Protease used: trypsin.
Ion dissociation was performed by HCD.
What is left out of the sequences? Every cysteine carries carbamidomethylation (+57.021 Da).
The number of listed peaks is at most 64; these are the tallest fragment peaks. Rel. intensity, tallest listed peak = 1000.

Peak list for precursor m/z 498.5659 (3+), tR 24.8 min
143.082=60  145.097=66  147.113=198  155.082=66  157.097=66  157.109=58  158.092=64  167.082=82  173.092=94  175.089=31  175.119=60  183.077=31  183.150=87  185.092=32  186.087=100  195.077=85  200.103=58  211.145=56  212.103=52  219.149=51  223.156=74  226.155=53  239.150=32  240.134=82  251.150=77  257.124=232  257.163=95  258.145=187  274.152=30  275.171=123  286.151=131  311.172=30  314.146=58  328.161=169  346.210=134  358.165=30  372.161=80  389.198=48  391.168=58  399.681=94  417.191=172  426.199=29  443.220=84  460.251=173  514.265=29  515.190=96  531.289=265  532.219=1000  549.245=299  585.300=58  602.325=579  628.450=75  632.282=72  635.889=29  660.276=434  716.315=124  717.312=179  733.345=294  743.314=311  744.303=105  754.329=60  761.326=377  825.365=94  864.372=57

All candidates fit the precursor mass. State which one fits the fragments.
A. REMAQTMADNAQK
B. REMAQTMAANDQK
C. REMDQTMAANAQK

C, peptide REMDQTMAANAQK. b and y ions matched to peaks: 6 for A, 4 for B and 11 for C.

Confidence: secure, 99%
Assignments: 143.082 int AA; 147.113 y1; 158.092 int AN-CO; 186.087 int AN; 200.103 int AQ; 257.124 int AAN; 257.163 y2-H2O; 258.145 y2-NH3; 275.171 y2; 286.151 b2; 314.146 int NAQ; 328.161 int AANA; 346.210 y3; 372.161 b6-H2O++; 389.198 a3; 417.191 b3; 443.220 y4-NH3; 460.251 y4; 514.265 y5-NH3; 515.190 b4-NH3; 531.289 y5; 532.219 b4; 585.300 y6-NH3; 602.325 y6; 632.282 a5; 660.276 b5; 743.314 b6-H2O; 744.303 b6-NH3; 761.326 b6